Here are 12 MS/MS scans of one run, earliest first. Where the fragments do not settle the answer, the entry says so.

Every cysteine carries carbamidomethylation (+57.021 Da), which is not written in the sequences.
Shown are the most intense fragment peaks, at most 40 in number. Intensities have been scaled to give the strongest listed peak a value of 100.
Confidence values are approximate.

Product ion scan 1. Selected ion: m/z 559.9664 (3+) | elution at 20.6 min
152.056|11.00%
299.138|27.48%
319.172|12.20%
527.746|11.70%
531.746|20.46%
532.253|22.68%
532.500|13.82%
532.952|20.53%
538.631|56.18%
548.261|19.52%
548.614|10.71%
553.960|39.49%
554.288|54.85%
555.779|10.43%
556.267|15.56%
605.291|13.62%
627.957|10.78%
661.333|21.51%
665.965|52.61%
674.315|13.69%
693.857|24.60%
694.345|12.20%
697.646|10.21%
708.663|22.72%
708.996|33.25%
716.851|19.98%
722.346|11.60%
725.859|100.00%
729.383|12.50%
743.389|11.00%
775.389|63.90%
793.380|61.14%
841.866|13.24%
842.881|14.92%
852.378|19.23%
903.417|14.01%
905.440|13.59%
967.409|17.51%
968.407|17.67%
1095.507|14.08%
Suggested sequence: KVEIIKDGTEM(ox)VGSR, high, 99%
Precursor mass error: +0.4 ppm
From protein: Protein RecA (recA, A0A0D8FYH6)
Position in protein: 224-238
Order not shown by the fragments: G8-V12, G13-R15
Peak labels: 319.172 y3 | 538.631 precursor-CH4SO^3 | 548.261 y10^2 | 553.960 precursor-H2O^3 | 554.288 precursor-NH3^3 | 661.333 y12^2 | 693.857 y13-CH4SO^2 | 716.851 y13-H2O^2 | 725.859 y13^2 | 743.389 b14-H2O^2 | 775.389 y14^2 | 852.378 y8 | 967.409 y9 | 968.407 y9 iso1 | 1095.507 y10

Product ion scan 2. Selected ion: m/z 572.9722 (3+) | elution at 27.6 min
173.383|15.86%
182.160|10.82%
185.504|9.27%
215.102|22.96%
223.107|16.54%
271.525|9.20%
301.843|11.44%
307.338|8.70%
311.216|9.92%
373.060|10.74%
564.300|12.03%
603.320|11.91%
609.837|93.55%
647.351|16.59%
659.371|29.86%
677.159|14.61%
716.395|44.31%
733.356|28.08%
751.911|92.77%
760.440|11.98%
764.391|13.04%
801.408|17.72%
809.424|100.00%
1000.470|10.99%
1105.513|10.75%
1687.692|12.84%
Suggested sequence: VDANVSVRPIGETGFR, fairly high, 90%
Precursor mass error: -0.4 ppm
From protein: Aspartyl/glutamyl-tRNA(Asn/Gln) amidotransferase subunit B (gatB, A0A0D8FYL8)
Position in protein: 205-220
Order not shown by the fragments: S6-R16
Peak labels: 215.102 b2 | 609.837 y11^2 | 659.371 y12^2 | 716.395 y13^2 | 751.911 y14^2 | 809.424 y15^2

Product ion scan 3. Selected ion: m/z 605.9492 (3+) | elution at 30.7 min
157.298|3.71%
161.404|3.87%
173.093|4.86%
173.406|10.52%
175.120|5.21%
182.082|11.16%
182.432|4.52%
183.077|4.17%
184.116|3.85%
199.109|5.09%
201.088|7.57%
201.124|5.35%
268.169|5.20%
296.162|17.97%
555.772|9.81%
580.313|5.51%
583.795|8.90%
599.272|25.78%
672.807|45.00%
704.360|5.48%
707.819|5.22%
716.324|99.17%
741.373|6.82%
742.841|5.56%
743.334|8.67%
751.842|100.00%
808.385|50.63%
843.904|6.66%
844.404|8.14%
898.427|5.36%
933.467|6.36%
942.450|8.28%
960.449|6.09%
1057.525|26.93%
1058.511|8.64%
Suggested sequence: EALASFGRDECYLER, high, 99%
Precursor mass error: +0.0 ppm
From protein: biotin carboxylase (accA1, A0A0D8FYI1)
Position in protein: 187-201
Order not shown by the fragments: G7-C11, Y12-E14
Peak labels: 173.093 a2 | 175.120 y1 | 183.077 b2-H2O | 201.088 b2 | 296.162 b3-H2O | 580.313 y4 | 599.272 y9^2 | 672.807 y10^2 | 716.324 y11^2 | 742.841 y12-H2O^2 | 743.334 y12-NH3^2 | 751.842 y12^2 | 808.385 y13^2 | 843.904 y14^2 | 844.404 y14^2 iso1

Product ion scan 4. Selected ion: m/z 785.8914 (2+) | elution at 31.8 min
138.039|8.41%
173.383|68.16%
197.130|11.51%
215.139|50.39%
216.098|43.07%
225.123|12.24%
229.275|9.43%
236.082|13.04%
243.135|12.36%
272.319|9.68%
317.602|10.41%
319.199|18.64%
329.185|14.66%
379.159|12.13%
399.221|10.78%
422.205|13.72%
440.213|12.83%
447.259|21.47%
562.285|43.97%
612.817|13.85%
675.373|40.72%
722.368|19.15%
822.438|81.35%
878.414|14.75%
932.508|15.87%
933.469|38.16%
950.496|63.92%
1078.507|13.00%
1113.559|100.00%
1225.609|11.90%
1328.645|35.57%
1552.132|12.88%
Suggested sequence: ELSQYQFLDQTAK, high, 99%
Precursor mass error: +0.5 ppm
From protein: VWFA domain-containing protein (FEAC_18880, A0A0D8FTX2)
Position in protein: 129-141
Order not shown by the fragments: E1-L2, S3-Q4, T11-K13
Peak labels: 215.139 a2 | 216.098 internal-SQ | 225.123 b2-H2O | 243.135 b2 | 319.199 y3 | 329.185 y6-H2O^2 | 379.159 internal-SQY | 440.213 b4-H2O | 447.259 y4 | 562.285 y5 | 675.373 y6 | 822.438 y7 | 878.414 b7-H2O | 933.469 y8-NH3 | 950.496 y8 | 1113.559 y9 | 1328.645 y11

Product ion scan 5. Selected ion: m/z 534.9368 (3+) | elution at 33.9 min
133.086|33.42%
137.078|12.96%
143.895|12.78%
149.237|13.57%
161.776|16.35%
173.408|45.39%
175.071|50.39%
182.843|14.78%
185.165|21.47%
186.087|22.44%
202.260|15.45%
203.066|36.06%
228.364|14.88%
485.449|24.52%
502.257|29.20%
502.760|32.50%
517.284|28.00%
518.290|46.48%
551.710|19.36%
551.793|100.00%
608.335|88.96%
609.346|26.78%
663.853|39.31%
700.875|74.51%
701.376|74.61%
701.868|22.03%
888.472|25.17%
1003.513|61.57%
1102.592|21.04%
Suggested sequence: DSGQLVDDLDEKLR, fairly high, 90%
Precursor mass error: -0.7 ppm
From protein: NUDIX domain protein (FEAC_12720, A0A0D8FXE7)
Position in protein: 95-108
Order not shown by the fragments: D1-S2, G3-Q4, D8-R14
Peak labels: 175.071 a2 | 186.087 internal-GQ | 203.066 b2 | 502.257 y8^2 | 502.760 y8^2 iso1 | 551.793 y9^2 | 608.335 y10^2 | 663.853 y11-NH3^2 | 700.875 y12^2 | 701.376 y12^2 iso1 | 888.472 y7 | 1003.513 y8 | 1102.592 y9

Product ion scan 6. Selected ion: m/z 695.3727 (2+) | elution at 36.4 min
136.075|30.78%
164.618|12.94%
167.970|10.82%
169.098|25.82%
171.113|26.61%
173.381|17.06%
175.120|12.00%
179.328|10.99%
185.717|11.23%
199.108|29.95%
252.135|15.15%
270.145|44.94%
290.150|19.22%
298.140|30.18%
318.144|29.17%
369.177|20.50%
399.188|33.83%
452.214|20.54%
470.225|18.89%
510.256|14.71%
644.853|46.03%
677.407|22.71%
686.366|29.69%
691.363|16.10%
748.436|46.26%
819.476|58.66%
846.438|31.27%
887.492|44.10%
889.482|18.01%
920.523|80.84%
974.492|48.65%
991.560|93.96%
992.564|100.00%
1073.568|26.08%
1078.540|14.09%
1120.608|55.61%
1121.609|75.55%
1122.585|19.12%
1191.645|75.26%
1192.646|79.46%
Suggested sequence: TPAEATAAFELLR, high, 99%
Precursor mass error: +0.6 ppm
From protein: ATP-dependent DNA helicase RecG (recG, A0A0D8FYG0)
Position in protein: 485-497
Order not shown by the fragments: F9-L12
Peak labels: 169.098 internal-PA | 171.113 a2 | 175.120 y1 | 199.108 b2 | 252.135 b3-H2O | 270.145 b3 | 290.150 internal-AAF | 298.140 internal-PAE | 369.177 internal-PAEA | 399.188 b4 | 452.214 b5-H2O | 470.225 b5 | 644.853 y12^2 | 677.407 y5 | 686.366 precursor-H2O^2 | 748.436 y6 | 819.476 y7 | 920.523 y8 | 991.560 y9 | 992.564 y9 iso1 | 1120.608 y10 | 1121.609 y10 iso1 | 1191.645 y11 | 1192.646 y11 iso1

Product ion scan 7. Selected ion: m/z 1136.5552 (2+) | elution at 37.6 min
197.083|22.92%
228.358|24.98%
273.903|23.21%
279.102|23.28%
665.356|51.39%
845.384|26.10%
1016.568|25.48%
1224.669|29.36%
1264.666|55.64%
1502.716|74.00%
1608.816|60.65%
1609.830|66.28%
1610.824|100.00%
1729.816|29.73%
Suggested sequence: KDPMANIGGWLATNDEALAER, low, 60%
Peak labels: 1502.716 y14 | 1729.816 y16

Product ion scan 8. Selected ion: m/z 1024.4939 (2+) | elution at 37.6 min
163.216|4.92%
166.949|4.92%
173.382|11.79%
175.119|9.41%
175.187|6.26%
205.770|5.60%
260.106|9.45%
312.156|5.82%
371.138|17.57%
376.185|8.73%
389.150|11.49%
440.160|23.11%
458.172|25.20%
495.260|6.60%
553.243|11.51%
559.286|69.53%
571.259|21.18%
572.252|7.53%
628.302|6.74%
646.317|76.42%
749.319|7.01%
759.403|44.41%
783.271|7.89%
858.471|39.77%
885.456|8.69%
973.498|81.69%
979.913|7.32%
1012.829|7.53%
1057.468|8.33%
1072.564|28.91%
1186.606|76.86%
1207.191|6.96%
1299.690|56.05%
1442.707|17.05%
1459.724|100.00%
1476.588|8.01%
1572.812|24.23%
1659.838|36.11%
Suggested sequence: EMQSLCLNVDVLSPTGER, high, 99%
Precursor mass error: +0.9 ppm
From protein: DNA-directed RNA polymerase subunit beta (rpoB, A0A0D8FWV3)
Position in protein: 1126-1143
Order not shown by the fragments: E1-Q3, P14-E17
Peak labels: 175.119 y1 | 260.106 internal-MQ | 371.138 b3-H2O | 389.150 b3 | 458.172 b4-H2O | 559.286 y5 | 571.259 b5-H2O | 628.302 y6-H2O | 646.317 y6 | 759.403 y7 | 858.471 y8 | 885.456 y16-H2O^2 | 973.498 y9 | 1072.564 y10 | 1186.606 y11 | 1299.690 y12 | 1442.707 y13-NH3 | 1459.724 y13 | 1572.812 y14 | 1659.838 y15

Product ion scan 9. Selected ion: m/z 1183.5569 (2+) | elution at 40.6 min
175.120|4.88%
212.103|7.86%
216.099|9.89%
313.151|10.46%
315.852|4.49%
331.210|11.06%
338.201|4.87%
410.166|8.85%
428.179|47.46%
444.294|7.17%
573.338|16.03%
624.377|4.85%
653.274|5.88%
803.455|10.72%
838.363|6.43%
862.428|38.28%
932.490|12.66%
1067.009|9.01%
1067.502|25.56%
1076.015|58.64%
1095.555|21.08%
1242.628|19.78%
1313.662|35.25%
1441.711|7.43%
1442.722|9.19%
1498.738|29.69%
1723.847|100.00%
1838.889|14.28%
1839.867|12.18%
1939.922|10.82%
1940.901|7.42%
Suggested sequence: TNPNTDPQGQAFYEMVELGVR, high, 99%
Precursor mass error: -0.7 ppm
From protein: Molybdate ABC transporter periplasmic substrate-binding protein (FEAC_29540, A0A0D8FQA8)
Position in protein: 143-163
Order not shown by the fragments: T1-N2, P7-Q8, M15-V16, G19-V20
Peak labels: 175.120 y1 | 212.103 internal-NP | 216.099 b2 | 313.151 b3 | 331.210 y3 | 410.166 b4-NH3 | 428.179 internal-PNTD | 444.294 y4 | 573.338 y5 | 803.455 y7 | 862.428 y15^2 | 932.490 y8 | 1067.009 y19-H2O^2 | 1067.502 y19-NH3^2 | 1076.015 y19^2 | 1095.555 y9 | 1242.628 y10 | 1313.662 y11 | 1441.711 y12 | 1442.722 y12 iso1 | 1498.738 y13 | 1723.847 y15 | 1838.889 y16 | 1939.922 y17

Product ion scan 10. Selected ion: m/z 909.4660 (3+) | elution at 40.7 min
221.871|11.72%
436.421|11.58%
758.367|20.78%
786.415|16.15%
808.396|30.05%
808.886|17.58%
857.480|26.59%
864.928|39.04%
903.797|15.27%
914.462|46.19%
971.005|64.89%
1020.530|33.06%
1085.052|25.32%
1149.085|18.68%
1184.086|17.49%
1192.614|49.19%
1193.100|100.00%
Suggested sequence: AASISEQVLVLTDGSDDHLLTGLESR, fairly high, 90%
Precursor mass error: -0.3 ppm
From protein: Primosomal protein N (priA1, A0A0D8FVR5)
Position in protein: 513-538
Order not shown by the fragments: A1-I4, E6-Q7, T12-R26
Peak labels: 786.415 b8 | 808.396 y15^2 | 864.928 y16^2 | 903.797 precursor-NH3^3 | 914.462 y17^2 | 971.005 y18^2 | 1020.530 y19^2 | 1149.085 y21^2 | 1184.086 y22-NH3^2 | 1192.614 y22^2

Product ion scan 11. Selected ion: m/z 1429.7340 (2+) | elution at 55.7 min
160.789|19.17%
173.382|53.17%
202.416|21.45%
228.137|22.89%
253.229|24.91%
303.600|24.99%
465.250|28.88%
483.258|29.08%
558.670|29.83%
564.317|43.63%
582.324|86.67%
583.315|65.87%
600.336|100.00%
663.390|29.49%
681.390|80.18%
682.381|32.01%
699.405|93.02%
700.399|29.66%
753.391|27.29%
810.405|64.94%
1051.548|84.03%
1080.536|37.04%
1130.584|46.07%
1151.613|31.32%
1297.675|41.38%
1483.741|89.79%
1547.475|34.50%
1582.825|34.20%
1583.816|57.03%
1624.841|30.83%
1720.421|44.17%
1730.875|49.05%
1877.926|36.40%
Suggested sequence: NIATTVVPDAFFVGEFVGAIGSGYIADK, fairly high, 90%
Precursor mass error: -0.1 ppm
From protein: Inner membrane metabolite transport protein YdjE (ydjE, A0A0D8FVL2)
Position in protein: 64-91
Order not shown by the fragments: N1-I2, A3-V6, P8-F12, G14-E15, F16-V17, G18-I20, S22-K28
Peak labels: 228.137 b2 | 465.250 internal-AFFV | 483.258 b5-H2O | 582.324 b6-H2O | 583.315 b6-NH3 | 600.336 b6 | 681.390 b7-H2O | 682.381 b7-NH3 | 699.405 b7 | 753.391 y7 | 810.405 y8 | 1051.548 y11 | 1080.536 y21^2 | 1297.675 y13 | 1483.741 y15 | 1582.825 y16 | 1583.816 y16 iso1

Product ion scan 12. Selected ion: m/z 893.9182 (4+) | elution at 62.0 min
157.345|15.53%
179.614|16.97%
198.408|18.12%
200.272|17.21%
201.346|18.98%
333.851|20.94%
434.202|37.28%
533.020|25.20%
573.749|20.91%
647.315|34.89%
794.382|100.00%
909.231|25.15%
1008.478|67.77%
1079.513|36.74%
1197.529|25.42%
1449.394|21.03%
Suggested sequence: AASEVALEGMGTTLTMALVDANESMADVFNVGDSR, low, 60%
Peak labels: 434.202 y4 | 647.315 y6 | 794.382 y7 | 1008.478 y9 | 1079.513 y10

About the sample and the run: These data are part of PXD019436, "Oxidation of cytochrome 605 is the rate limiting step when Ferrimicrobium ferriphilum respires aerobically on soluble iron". Derived from Ferrimicrobium acidiphilum DSM 19497. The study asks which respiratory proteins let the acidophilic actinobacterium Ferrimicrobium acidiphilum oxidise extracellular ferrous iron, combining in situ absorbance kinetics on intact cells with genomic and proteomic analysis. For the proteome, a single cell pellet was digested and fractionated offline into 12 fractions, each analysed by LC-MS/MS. Sample details: strain: DSM 19497; material: cells. The protease used was trypsin. Data were collected with HCD fragmentation on Orbitrap Fusion.